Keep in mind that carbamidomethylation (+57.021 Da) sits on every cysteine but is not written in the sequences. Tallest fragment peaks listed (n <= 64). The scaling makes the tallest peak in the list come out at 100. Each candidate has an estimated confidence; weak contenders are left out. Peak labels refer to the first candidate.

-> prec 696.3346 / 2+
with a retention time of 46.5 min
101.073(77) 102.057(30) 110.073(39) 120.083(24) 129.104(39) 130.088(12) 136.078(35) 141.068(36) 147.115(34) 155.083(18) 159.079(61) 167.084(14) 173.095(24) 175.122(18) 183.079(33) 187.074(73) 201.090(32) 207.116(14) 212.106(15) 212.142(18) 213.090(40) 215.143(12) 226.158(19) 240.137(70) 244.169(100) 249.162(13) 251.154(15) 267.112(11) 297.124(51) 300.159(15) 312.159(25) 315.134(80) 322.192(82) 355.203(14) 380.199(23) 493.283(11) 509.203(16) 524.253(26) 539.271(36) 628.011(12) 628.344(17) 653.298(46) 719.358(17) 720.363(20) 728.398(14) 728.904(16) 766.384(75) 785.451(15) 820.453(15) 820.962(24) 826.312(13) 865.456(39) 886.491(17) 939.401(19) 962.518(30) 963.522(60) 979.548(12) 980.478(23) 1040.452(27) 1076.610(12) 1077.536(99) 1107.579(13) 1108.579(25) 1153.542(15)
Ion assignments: 175.12 (y1 +R) | 322.19 (y2 +F) | 524.25 (y4 +SD) | 653.30 (y5 +E) | 766.38 (y6 +L) | 865.46 (y7 +V) | 201.09 (b2 +EA) | 183.08 (b2-H2O) | 509.20 (b5-H2O) | 102.06 (a1) | 173.10 (a2) | 120.08 (imm F)
Putative peptide: EADPNVLESDFR - 0.99
Monoisotopic mass: 1390.6365 Da
Precursor error: +13.0 ppm
Explained intensity: 22%
Bonds covered: 7 of 11
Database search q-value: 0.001
Protein: HDIG domain-containing protein (MX635_05585, A0AAW8R9Y0)
Location: 620-631
Species: Carnobacterium divergens

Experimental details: The digestion used trypsin. Instrument used: Q Exactive HF-X. Fragmentation used: HCD.